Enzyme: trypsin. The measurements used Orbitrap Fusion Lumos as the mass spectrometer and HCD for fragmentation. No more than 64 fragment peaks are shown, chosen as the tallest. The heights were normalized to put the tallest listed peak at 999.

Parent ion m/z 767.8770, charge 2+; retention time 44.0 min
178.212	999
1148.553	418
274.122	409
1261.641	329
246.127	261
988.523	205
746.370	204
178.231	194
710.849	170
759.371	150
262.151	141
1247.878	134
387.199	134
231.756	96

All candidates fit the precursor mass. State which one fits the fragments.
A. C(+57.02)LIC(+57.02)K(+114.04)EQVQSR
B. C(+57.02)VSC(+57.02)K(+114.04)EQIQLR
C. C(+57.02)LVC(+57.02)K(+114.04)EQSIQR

A fits best.

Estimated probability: 99%
Identified fragments: a2 = 246.127 | y2 = 262.151 | b2 = 274.122 | b3 = 387.199 | y6 = 746.370 | precursor-NH3++ = 759.371 | y7 = 988.523 | y8 = 1148.553 | y9 = 1261.641